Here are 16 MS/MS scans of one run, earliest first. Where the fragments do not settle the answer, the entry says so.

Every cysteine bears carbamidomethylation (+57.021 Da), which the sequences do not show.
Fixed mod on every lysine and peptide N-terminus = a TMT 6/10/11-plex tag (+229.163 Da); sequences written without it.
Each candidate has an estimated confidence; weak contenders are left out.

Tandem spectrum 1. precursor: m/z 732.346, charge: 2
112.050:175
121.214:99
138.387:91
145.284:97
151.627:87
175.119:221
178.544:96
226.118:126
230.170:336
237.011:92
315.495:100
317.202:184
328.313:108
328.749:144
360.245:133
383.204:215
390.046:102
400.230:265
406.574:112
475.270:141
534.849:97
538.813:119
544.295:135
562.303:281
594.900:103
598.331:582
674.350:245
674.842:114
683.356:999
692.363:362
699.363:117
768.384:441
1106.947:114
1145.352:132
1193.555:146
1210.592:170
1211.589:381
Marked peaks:
175.119 → y1
226.118 → int PQ
230.170 → cleaved tag
317.202 → b1
360.245 → a2
383.204 → y3-NH3
400.230 → y3
475.270 → b3
544.295 → b4-H2O
562.303 → b4
598.331 → y5
683.356 → parent-H3PO4++
699.363 → b5
768.384 → b6-H3PO4
Best hit: SASSHS[+79.9663]PTPQR (confidence 99%)
Modifications: phosphorylation on S6
Molecular formula: C54[13C]4H96N18[15N]O23P
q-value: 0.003
Specificity: one end was not made by the enzyme

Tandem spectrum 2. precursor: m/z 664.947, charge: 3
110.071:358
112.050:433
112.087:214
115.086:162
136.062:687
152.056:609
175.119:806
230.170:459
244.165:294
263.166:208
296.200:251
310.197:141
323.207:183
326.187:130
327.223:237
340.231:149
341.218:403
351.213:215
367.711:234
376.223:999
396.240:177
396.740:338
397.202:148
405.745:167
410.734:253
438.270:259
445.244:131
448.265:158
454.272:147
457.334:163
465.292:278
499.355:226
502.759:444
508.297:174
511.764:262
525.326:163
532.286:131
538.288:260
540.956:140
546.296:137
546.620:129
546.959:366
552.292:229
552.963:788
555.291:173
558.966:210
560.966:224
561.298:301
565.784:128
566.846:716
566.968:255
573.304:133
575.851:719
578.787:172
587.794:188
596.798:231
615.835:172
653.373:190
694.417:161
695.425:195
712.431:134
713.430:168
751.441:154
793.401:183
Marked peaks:
110.071 → imm. H
112.087 → imm. R-NH3
175.119 → y1
230.170 → cleaved tag
263.166 → y4++
310.197 → b3-NH3++
351.213 → int PPR
367.711 → b4-NH3++
376.223 → b4++
410.734 → b5-H3PO4++
499.355 → b2
508.297 → y4-NH3
511.764 → b7-H3PO4++
525.326 → y4
751.441 → b4
Best hit: IRHDS[+79.9663]SDT[+79.9663]S[+79.9663]PPRR (confidence 35%); alternatively IRHDSS[+79.9663]DT[+79.9663]S[+79.9663]PPRR (confidence 5%); alternatively IRHDS[+79.9663]S[+79.9663]DTS[+79.9663]PPRR (confidence 5%)
Localization is not certain.

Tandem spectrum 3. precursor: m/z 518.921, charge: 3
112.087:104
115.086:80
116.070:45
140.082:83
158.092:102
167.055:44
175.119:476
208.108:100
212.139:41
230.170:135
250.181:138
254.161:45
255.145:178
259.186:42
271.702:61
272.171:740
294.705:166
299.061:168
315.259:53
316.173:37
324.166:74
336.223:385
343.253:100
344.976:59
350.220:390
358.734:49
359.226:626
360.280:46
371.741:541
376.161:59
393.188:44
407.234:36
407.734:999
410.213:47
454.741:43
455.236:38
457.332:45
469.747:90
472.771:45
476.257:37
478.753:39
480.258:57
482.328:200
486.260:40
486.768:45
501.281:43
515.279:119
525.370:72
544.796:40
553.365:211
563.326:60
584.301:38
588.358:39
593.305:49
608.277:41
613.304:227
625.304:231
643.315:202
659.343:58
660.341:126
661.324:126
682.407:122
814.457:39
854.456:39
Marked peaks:
112.087 → imm. R-NH3
158.092 → y1-NH3
175.119 → y1
230.170 → cleaved tag
250.181 → b2++
254.161 → y2-H2O
255.145 → y2-NH3
272.171 → y2
315.259 → a1
343.253 → b1
350.220 → b4++
407.734 → b5++
482.328 → b2-NH3
486.260 → parent-H3PO4+++
553.365 → b3-NH3
593.305 → b10-H3PO4++
643.315 → y7-H3PO4
682.407 → b4-NH3
814.457 → b5
854.456 → b6-NH3
Best hit: IRAEN[+0.9840]GT[+79.9663]GSSPR (confidence 80%)

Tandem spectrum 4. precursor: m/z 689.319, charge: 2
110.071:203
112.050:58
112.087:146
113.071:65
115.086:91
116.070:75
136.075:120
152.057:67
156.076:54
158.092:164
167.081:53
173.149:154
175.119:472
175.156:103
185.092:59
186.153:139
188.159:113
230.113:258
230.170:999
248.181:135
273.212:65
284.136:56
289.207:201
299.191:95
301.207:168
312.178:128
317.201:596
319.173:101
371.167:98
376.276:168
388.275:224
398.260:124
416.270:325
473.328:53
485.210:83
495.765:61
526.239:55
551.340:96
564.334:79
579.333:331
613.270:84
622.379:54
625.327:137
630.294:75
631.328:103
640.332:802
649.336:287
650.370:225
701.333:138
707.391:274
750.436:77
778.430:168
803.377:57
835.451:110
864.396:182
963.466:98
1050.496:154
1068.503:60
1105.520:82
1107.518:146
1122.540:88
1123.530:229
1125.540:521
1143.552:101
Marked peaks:
112.087 → imm. R-NH3
136.075 → imm. Y
158.092 → y1-NH3
175.119 → y1
230.170 → cleaved tag
289.207 → a1
317.201 → b1
319.173 → y3
388.275 → a2
398.260 → b2-H2O
416.270 → b2
551.340 → a3
579.333 → b3
622.379 → a4
630.294 → y8-H3PO4
640.332 → parent-H3PO4++
650.370 → b4
701.333 → y9-H3PO4
707.391 → b5
750.436 → a6
778.430 → b6
835.451 → b7
864.396 → y10-H3PO4
963.466 → y11-H3PO4
Best hit: SVYAGAGGS[+79.9663]GSR (confidence 85%); alternatively SVYAGAGGSGS[+79.9663]R (confidence 10%)
Localization is not certain.
Modifications: phosphorylation on S9
Molecular formula: C51[13C]4H90N16[15N]O22P
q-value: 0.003
Specificity: one end was not made by the enzyme

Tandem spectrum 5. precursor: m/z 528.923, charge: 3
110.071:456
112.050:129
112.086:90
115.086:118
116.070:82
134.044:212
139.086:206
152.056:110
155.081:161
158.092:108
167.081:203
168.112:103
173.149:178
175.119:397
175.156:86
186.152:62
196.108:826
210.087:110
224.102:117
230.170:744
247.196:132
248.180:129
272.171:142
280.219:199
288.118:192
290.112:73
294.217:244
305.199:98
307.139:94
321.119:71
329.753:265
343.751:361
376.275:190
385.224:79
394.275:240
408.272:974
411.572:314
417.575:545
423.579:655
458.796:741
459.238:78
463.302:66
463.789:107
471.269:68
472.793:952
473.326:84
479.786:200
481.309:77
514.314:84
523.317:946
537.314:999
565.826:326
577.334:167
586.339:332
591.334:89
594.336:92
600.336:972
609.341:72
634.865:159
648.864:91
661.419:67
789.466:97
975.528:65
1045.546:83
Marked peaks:
134.044 → y1
230.170 → cleaved tag
288.118 → y3
294.217 → b1++
343.751 → b2++
408.272 → b3++
463.789 → b4-H2O++
472.793 → b4++
537.314 → b5++
565.826 → b6++
600.336 → b7-H3PO4++
648.864 → b8-H3PO4++
Best hit: KVEEEGS[+79.9663]PGD (confidence 99%)
Modifications: phosphorylation on S7
Molecular formula: C58[13C]8H108N13[15N]2O27P
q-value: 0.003
Specificity: one end was not made by the enzyme

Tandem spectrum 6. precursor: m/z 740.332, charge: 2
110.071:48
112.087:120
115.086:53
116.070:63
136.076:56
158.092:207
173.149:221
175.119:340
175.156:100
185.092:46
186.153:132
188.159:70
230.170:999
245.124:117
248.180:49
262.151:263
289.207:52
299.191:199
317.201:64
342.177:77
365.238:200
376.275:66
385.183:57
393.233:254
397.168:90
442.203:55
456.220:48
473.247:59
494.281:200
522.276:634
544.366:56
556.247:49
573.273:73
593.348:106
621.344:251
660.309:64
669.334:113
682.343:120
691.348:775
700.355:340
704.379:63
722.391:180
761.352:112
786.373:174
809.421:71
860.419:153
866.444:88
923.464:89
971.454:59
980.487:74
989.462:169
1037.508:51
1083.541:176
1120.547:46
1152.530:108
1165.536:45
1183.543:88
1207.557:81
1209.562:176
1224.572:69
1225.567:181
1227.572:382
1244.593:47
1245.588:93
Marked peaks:
112.087 → imm. R-NH3
136.076 → imm. Y
158.092 → y1-NH3
175.119 → y1
230.170 → cleaved tag
245.124 → y2-NH3
262.151 → y2
365.238 → a1
393.233 → b1
494.281 → a2
522.276 → b2
573.273 → y7-H3PO4
593.348 → a3
621.344 → b3
660.309 → y8-H3PO4
691.348 → parent-H3PO4++
704.379 → b4-H2O
722.391 → b4
761.352 → y9-H3PO4
809.421 → b5
860.419 → y10-H3PO4
866.444 → b6
923.464 → b7
980.487 → b8
989.462 → y11-H3PO4
1037.508 → b9
1120.547 → b10-H3PO4
Best hit: YEVTSGGGGT[+79.9663]SR (confidence 98%)
Modifications: phosphorylation on T10
Molecular formula: C55[13C]4H96N16[15N]O25P
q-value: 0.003

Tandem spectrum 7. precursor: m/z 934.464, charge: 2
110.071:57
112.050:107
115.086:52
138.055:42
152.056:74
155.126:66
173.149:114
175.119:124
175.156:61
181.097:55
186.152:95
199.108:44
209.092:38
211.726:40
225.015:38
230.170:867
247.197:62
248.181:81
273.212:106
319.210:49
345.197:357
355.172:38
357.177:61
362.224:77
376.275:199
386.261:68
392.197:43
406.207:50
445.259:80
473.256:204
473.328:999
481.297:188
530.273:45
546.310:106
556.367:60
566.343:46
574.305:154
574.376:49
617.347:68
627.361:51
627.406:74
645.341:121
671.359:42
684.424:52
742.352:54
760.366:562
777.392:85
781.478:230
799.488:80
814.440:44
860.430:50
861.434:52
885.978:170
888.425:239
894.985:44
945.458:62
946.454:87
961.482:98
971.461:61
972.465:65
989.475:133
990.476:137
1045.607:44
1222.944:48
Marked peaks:
181.097 → int TP-H2O
199.108 → int TP
230.170 → cleaved tag
345.197 → b1
376.275 → y1
445.259 → a2
473.256 → b2
473.328 → y2
546.310 → a3
556.367 → y3-H3PO4
574.305 → b3
617.347 → a4
627.406 → y4-H3PO4
645.341 → b4
684.424 → y5-H3PO4
742.352 → b5-H2O
760.366 → b5
781.478 → y6-H3PO4
860.430 → a6
861.434 → a6 M+1
888.425 → b6
961.482 → a7
971.461 → b7-H2O
972.465 → b7-H2O M+1
989.475 → b7
990.476 → b7 M+1
Best hit: DQTADQTPGAT[+79.9663]PK (confidence 95%)
Modifications: phosphorylation on T11
Molecular formula: C70[13C]8H129N18[15N]2O30P
Specificity: one end was not made by the enzyme

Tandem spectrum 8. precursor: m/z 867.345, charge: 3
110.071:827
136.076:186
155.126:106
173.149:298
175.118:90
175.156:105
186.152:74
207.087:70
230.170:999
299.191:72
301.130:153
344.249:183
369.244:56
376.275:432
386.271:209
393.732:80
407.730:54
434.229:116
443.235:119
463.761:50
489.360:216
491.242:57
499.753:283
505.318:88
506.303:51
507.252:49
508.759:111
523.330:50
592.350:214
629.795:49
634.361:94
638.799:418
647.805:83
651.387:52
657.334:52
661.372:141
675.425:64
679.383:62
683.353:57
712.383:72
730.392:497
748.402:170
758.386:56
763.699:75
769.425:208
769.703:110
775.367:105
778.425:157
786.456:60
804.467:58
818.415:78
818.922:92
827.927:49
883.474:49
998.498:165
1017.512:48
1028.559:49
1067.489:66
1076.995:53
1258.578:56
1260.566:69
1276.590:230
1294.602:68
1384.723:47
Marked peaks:
110.071 → imm. H
136.076 → imm. Y
230.170 → cleaved tag
376.275 → y1
386.271 → b1
407.730 → b4++
443.235 → y6-H3PO4++
499.753 → b6-H3PO4++
505.318 → y2
506.303 → b2-NH3
523.330 → b2
592.350 → y3
634.361 → b3-NH3
638.799 → b8-H3PO4++
651.387 → b3
661.372 → y4-H2O
679.383 → y4
748.402 → y5-H3PO4
883.474 → b5-H3PO4
998.498 → b6-H3PO4
1276.590 → b8-H3PO4
Best hit: RHQYS[+79.9663]DYDY[+79.9663]HS[+79.9663]SSEK (confidence 60%); alternatively RHQYS[+79.9663]DYDY[+79.9663]HSS[+79.9663]SEK (confidence 35%)
Localization is not certain.

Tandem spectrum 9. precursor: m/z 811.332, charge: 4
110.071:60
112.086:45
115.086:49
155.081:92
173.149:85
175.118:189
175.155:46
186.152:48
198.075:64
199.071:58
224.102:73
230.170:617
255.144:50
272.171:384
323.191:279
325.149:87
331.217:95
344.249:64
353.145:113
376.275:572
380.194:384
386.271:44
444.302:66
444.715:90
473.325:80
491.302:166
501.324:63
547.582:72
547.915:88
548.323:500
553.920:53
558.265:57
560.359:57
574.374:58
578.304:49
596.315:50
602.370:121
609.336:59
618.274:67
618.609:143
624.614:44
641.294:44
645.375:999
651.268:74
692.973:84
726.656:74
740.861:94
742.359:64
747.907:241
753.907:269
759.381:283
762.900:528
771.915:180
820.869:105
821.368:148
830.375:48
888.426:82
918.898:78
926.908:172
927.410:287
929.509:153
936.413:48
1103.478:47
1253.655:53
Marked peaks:
112.086 → imm. R-NH3
230.170 → cleaved tag
323.191 → y4++
376.275 → y1
380.194 → b4++
386.271 → b1
444.715 → b5++
491.302 → y2
548.323 → y3
645.375 → y4
742.359 → b4-NH3
759.381 → b4
820.869 → b12-H3PO4++
821.368 → b12-H3PO4++ M+1
888.426 → b5
Best hit: REEDEPEERS[+79.9663]GDET[+79.9663]PGS[+79.9663]EVPGDK (confidence 80%)

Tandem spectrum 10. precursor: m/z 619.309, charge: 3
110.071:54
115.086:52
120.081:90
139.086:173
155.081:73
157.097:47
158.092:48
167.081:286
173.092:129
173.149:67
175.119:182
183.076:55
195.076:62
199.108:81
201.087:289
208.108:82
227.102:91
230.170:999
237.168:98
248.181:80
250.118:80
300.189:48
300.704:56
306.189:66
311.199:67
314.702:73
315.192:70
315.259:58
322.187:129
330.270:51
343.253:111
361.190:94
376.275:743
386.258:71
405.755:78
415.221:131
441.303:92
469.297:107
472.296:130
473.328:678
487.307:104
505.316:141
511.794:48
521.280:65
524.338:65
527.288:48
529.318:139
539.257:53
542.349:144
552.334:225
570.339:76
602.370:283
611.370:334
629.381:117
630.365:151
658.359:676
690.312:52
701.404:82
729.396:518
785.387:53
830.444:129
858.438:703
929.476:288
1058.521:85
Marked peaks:
173.092 → int EA-CO
183.076 → int EA-H2O
201.087 → int EA
230.170 → cleaved tag
237.168 → y2++
315.192 → y4-H3PO4++
315.259 → a1
343.253 → b1
376.275 → y1
472.296 → b2
473.328 → y2
529.318 → b3
542.349 → y3-H3PO4
629.381 → y4-H3PO4
630.365 → a4
658.359 → b4
701.404 → a5
729.396 → b5
830.444 → a6
858.438 → b6
929.476 → b7
1058.521 → b8
Best hit: LEGEAEAEASS[+79.9663]PK (confidence 95%)
Modifications: phosphorylation on S11
Molecular formula: C70[13C]8H129N16[15N]2O31P
Specificity: one end was not made by the enzyme

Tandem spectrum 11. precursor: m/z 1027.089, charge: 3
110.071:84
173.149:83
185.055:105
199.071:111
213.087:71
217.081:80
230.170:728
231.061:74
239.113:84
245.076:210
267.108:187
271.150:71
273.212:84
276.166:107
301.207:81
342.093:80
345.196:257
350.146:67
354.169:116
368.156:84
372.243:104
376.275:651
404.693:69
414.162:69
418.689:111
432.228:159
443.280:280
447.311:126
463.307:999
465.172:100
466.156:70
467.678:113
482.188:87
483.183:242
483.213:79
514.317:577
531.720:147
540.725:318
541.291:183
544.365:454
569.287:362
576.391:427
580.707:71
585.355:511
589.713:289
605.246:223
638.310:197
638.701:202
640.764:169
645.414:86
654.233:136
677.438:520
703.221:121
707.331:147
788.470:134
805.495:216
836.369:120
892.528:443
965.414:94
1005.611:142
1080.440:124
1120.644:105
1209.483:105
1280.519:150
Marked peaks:
110.071 → imm. H
199.071 → int TD-H2O
217.081 → int TD
230.170 → cleaved tag
245.076 → int ED
345.196 → b1
376.275 → y1
432.228 → b2
463.307 → y2
467.678 → b6-H3PO4++
541.291 → a3
569.287 → b3
576.391 → y3
589.713 → b8-H3PO4++
638.310 → b4-H3PO4
638.701 → b8++
654.233 → b9-H3PO4++
677.438 → y4
703.221 → b9++
788.470 → y5-NH3
805.495 → y5
892.528 → y6
1005.611 → y7
1120.644 → y8
Best hit: DSHS[+79.9663]S[+79.9663]EEDEASS[+79.9663]QTDLSQTISK (confidence 40%); alternatively DSHS[+79.9663]S[+79.9663]EEDEAS[+79.9663]SQTDLSQTISK (confidence 35%); alternatively DSHS[+79.9663]S[+79.9663]EEDEASSQT[+79.9663]DLSQTISK (confidence 20%)
Localization is not certain.

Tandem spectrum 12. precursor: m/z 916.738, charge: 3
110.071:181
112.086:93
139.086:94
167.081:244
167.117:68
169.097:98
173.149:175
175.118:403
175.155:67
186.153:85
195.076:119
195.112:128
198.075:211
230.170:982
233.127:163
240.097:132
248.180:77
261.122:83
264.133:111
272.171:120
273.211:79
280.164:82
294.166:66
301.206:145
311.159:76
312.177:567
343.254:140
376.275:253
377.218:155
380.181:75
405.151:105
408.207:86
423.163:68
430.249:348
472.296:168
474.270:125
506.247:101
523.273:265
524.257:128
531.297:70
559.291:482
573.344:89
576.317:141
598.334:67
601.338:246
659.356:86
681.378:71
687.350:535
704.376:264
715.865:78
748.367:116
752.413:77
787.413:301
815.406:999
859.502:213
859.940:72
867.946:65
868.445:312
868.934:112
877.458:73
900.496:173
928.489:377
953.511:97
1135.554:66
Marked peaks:
110.071 → imm. H
112.086 → imm. R-NH3
175.118 → y1
230.170 → cleaved tag
273.211 → a1
294.166 → y2-H2O
301.206 → b1
312.177 → y2
408.207 → y3-H2O
430.249 → b2
506.247 → y4-NH3
523.273 → y4
531.297 → a3
559.291 → b3
659.356 → a4
687.350 → b4
787.413 → a5
815.406 → b5
900.496 → a6
928.489 → b6
Best hit: AEEQQLPPPLSPPS[+79.9663]PS[+79.9663]T[+79.9663]PNHR (confidence 30%); alternatively AEEQQLPPPLS[+79.9663]PPS[+79.9663]PST[+79.9663]PNHR (confidence 20%); alternatively AEEQQLPPPLS[+79.9663]PPSPS[+79.9663]T[+79.9663]PNHR (confidence 20%); alternatively AEEQQLPPPLS[+79.9663]PPS[+79.9663]PS[+79.9663]TPNHR (confidence 15%)
Localization is not certain.

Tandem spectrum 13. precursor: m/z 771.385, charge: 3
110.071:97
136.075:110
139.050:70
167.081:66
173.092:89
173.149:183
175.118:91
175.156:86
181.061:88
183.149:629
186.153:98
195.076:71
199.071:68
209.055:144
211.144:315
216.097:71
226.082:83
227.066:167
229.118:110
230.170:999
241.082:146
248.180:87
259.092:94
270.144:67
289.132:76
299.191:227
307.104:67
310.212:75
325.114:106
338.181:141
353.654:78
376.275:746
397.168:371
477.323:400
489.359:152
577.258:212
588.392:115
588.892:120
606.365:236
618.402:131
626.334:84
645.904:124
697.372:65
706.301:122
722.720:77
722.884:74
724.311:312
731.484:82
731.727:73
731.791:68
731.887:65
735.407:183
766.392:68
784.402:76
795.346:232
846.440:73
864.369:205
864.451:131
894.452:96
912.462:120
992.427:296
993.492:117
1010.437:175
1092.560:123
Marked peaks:
183.149 → int PI-CO
211.144 → int PI
216.097 → int SQ
229.118 → int VE
230.170 → cleaved tag
241.082 → int EE-H2O
259.092 → int EE
310.212 → int PIV
376.275 → y1
397.168 → b1
477.323 → y2
577.258 → b3-H2O
606.365 → y3
626.334 → b4-H3PO4
697.372 → b5-H3PO4
706.301 → b4-H2O
724.311 → b4
735.407 → y4
784.402 → b6-H3PO4
795.346 → b5
846.440 → y5-H2O
864.369 → b6-H2O
864.451 → y5
912.462 → b7-H3PO4
992.427 → b7-H2O
993.492 → y6
1010.437 → b7
1092.560 → y7
Best hit: S[+79.9663]PTEASQPIVEEEETK (confidence 99%)
Modifications: phosphorylation on S1
Molecular formula: C90[13C]8H161N20[15N]2O39P
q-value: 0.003
Specificity: one end was not made by the enzyme

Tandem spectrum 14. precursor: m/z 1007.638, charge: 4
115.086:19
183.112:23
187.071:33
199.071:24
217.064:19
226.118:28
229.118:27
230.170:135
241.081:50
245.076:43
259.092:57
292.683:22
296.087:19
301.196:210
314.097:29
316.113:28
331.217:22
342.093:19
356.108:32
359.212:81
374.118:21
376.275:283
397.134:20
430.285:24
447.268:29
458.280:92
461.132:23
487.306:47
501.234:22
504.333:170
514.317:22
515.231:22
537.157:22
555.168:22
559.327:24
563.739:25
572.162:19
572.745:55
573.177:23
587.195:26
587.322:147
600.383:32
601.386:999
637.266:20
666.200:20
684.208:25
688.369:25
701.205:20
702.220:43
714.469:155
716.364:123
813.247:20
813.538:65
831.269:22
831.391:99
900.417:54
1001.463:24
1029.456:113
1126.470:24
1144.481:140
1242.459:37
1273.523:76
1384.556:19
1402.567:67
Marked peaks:
187.071 → int GE
226.118 → int PQ
229.118 → int VE
230.170 → cleaved tag
241.081 → int EE-H2O
245.076 → int ED
259.092 → int EE
292.683 → y3-NH3++
301.196 → y3++
316.113 → int GEE
331.217 → a1
356.108 → int EED-H2O
359.212 → b1
374.118 → int EED
376.275 → y1
430.285 → a2
458.280 → b2
487.306 → y2-NH3
504.333 → y2
559.327 → a3
587.322 → b3
601.386 → y3
688.369 → a4
714.469 → y4
716.364 → b4
813.538 → y5
831.391 → b5
900.417 → b6-H3PO4
1029.456 → b7-H3PO4
1144.481 → b8-H3PO4
1242.459 → b8
1273.523 → b9-H3PO4
1402.567 → b10-H3PO4
Best hit: EVEEDS[+79.9663]EDEEM[+15.9949]S[+79.9663]EDEEDDS[+79.9663]SGEEVVIPQK (confidence 35%); alternatively EVEEDS[+79.9663]EDEEM[+15.9949]S[+79.9663]EDEEDDSS[+79.9663]GEEVVIPQK (confidence 35%); alternatively EVEEDS[+79.9663]EDEEM[+15.9949]SEDEEDDS[+79.9663]S[+79.9663]GEEVVIPQK (confidence 30%)
Localization is not certain.

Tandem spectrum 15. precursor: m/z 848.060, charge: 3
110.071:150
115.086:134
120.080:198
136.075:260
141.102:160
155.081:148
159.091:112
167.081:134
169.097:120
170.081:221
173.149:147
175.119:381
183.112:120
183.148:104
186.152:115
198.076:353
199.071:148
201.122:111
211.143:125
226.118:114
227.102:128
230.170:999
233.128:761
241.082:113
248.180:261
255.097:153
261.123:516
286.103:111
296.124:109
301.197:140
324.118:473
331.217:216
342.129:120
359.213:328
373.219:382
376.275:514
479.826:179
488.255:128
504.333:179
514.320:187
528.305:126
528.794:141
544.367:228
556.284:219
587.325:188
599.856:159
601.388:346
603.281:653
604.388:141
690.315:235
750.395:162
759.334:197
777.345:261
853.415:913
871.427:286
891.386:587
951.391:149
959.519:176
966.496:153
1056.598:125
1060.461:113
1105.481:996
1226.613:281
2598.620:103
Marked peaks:
136.075 → imm. Y
175.119 → y1
230.170 → cleaved tag
331.217 → a1
359.213 → b1
373.219 → y3
488.255 → b2
556.284 → y5-H3PO4
603.281 → b3
690.315 → b4
759.334 → b5-H2O
777.345 → b5
853.415 → y8-H3PO4
891.386 → b6
951.391 → y8
966.496 → y9-H3PO4
1105.481 → b8
1226.613 → y11-H3PO4
Best hit: EEDSSNVDLPYIPAENS[+79.9663]PTR (confidence 99%)
Modifications: phosphorylation on S17
Molecular formula: C102[13C]4H166N26[15N]O43P
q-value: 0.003
Specificity: one end was not made by the enzyme

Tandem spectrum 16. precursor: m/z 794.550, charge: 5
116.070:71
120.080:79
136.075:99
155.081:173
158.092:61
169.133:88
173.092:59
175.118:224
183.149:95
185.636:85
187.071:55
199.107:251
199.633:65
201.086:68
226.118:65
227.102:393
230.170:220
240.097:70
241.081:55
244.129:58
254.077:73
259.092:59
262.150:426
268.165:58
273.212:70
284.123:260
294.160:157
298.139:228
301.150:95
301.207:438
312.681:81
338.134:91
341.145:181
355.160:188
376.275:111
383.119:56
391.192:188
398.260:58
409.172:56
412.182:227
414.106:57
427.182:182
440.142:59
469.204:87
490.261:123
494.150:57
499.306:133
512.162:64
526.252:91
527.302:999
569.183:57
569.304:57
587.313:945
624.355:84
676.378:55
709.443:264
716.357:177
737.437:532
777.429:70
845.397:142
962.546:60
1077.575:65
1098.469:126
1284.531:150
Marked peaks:
155.081 → int GP
158.092 → y1-NH3
173.092 → int EA-CO
175.118 → y1
187.071 → int AD
199.107 → int PE-CO
201.086 → int EA
226.118 → int GPA
227.102 → int PE
230.170 → cleaved tag
241.081 → int EE-H2O
259.092 → int EE
262.150 → y2
268.165 → int PLG
273.212 → a1
284.123 → int PAD
294.160 → y5++
301.207 → b1
341.145 → int GPAD
355.160 → int PEQ
391.192 → y3
398.260 → b2
412.182 → int PADQ
490.261 → y4
499.306 → a3
527.302 → b3
569.304 → y5-H2O
587.313 → y5
624.355 → b4
709.443 → a5
716.357 → y6
737.437 → b5
845.397 → y7
962.546 → b8
1077.575 → b9
Best hit: APEPLGPADQSELGPEQLEAEVGES[+79.9663]S[+79.9663]DEEPVESR as its M+2 isotope (confidence 45%); alternatively APEPLGPADQS[+79.9663]ELGPEQLEAEVGESS[+79.9663]DEEPVESR as its M+2 isotope (confidence 25%); alternatively APEPLGPADQS[+79.9663]ELGPEQLEAEVGES[+79.9663]SDEEPVESR as its M+2 isotope (confidence 20%)
Localization is not certain.

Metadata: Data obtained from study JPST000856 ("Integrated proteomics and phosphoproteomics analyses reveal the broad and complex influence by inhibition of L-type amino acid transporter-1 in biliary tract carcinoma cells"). Sample from Homo sapiens. Recorded for this sample: strain: HuCCT1; material: biliary tract cancer cells; extract: IMAC phosphopeptide enrichment. The sample was digested using trypsin. Spectrometer: Q Exactive.